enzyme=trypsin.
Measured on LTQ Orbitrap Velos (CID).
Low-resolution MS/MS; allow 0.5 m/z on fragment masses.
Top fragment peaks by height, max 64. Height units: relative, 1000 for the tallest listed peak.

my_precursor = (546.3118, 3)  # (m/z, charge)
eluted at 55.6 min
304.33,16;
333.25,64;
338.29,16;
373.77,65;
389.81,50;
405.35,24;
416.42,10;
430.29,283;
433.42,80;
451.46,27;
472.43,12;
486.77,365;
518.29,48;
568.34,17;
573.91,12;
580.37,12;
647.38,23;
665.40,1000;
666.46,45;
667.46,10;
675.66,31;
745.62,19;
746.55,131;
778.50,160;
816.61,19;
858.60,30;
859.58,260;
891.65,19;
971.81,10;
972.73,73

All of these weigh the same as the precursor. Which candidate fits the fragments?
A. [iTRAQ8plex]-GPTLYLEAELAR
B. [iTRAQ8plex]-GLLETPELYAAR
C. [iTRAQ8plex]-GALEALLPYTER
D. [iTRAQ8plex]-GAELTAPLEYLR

Candidate C. Compare the matched b and y ions: 0 for A, 0 for B, 13 for C and 4 for D.

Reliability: 0.99
Assigned peaks:
304.33	y2
333.25	y5^2
389.81	y6^2
430.29	b6^2
433.42	b2
486.77	b7^2
568.34	y4
665.40	y5
666.46	y5+i
675.66	b4
746.55	b5
778.50	y6
859.58	b6
891.65	y7
972.73	b7